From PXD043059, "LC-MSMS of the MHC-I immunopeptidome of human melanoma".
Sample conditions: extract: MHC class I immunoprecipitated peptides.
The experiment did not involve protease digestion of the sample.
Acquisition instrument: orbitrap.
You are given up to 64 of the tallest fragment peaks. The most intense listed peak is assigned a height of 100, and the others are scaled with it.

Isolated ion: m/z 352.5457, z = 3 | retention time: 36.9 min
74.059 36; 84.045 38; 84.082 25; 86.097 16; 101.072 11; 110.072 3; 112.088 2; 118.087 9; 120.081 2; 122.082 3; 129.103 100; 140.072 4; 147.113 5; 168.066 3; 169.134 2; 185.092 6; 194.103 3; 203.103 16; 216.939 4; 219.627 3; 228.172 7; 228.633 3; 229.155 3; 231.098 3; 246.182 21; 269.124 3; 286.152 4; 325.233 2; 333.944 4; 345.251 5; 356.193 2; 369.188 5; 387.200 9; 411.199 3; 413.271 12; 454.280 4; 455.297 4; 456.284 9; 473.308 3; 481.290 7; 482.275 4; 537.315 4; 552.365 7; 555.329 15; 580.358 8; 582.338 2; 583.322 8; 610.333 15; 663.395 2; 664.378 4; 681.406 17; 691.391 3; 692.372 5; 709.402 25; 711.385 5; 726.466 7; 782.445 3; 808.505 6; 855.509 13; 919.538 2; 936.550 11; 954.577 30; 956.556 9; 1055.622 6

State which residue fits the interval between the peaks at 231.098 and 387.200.
The gap is 156.102, which matches arginine (R), residue mass 156.101.

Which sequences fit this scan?
TERPVQVKV
Conf.: 0.99
Other candidates: -

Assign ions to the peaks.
{"a1": 74.059, "imm. E-H2O": 84.045, "imm. K-NH3": 84.082, "imm. Q": 101.072, "imm. R-NH3": 112.088, "y1": 118.087, "b3++": 194.103, "a2": 203.103, "y2-H2O": 228.172, "y2-NH3": 229.155, "b2": 231.098, "y2": 246.182, "y3": 345.251, "b6++": 356.193, "b3-H2O": 369.188, "b3": 387.200, "y7++": 413.271, "y4-H2O": 455.297, "y4-NH3": 456.284, "y4": 473.308, "internal RPVQ": 481.290, "internal ERPV": 482.275, "a5": 555.329, "b5": 583.322, "b6": 711.385, "y7-NH3": 808.505, "y8": 954.577, "precursor": 1055.622}

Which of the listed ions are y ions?
y1, y2, y3, y4, y7 and y8.

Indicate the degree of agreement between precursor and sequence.
The computed m/z is 352.5451; the error is therefore +1.7 ppm.

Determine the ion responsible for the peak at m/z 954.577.
Assignment for m/z 954.577: y8, i.e. the last 8 residues (ERPVQVKV), charge 1+.

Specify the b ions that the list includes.
b2, b3, b5 and b6.